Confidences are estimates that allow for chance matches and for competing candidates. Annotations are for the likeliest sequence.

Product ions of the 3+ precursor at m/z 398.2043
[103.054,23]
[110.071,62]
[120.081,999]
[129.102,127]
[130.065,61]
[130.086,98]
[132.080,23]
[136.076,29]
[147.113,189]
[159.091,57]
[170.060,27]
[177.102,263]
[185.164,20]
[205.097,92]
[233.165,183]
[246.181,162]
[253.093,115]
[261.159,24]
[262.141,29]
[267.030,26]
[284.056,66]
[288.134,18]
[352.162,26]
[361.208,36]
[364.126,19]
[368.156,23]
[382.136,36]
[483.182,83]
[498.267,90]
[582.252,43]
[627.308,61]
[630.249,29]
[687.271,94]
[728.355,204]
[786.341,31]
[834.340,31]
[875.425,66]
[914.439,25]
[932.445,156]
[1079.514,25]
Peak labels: 110.071 (immonium H), 120.081 (immonium F), 129.102 (y1-H2O), 130.086 (y1-NH3), 147.113 (y1), 177.102 (internal FG-CO), 205.097 (internal FG), 233.165 (a2), 246.181 (y2), 253.093 (internal HD), 261.159 (b2), 352.162 (internal HDV), 361.208 (y3), 364.126 (internal EHD-H2O), 368.156 (internal TEH), 382.136 (internal EHD), 483.182 (internal TEHD), 498.267 (y4), 627.308 (y5), 728.355 (y6), 875.425 (y7), 914.439 (y8-H2O), 932.445 (y8), 1079.514 (y9)
Candidates, best first:
1. LFGFTEHDVK	near certain
Mods: none
Chemical formula: C56H81N13O16
Error: -1.1 ppm
Matched intensity: 84%
Cleavages seen: 9 of 9
Source protein: Epoxide hydrolase (ephx1, Q7ZVB4)
Location: 270-279
Organism: Danio rerio
Stretches of unproven order: none

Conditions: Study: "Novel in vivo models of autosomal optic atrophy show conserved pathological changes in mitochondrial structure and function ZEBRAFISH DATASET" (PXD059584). This sample is of Danio rerio origin. Sample conditions: material: larval heads. Proteolysis was carried out with trypsin. The measurements were made on Q Exactive. Note that fragments of known charge are reported as if singly charged.